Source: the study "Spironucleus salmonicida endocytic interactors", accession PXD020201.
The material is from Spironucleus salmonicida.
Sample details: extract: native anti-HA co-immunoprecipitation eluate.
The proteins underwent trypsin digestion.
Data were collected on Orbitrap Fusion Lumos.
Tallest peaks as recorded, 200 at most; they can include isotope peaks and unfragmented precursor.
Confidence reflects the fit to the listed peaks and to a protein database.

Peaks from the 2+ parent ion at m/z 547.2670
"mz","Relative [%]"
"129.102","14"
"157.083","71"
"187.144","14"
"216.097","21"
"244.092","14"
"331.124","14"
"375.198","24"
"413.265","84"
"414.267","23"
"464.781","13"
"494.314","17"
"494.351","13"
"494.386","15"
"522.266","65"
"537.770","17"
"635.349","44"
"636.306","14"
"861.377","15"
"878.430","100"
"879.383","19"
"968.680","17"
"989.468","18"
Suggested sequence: SQDQLFNNK
Assignment confidence: near certain
Calculated monoisotopic mass: 1092.5200 Da | Precursor error: -0.5 ppm | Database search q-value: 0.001 | Residues whose order the peaks leave open: S1-Q2, N7-K9
Fragment matches: 375.198 [y3], 522.266 [y4], 635.349 [y5], 878.430 [y7], 216.097 [b2], 331.124 [b3], 129.102 [y1-H2O], 989.468 [y8-NH3], 244.092 [int. QD]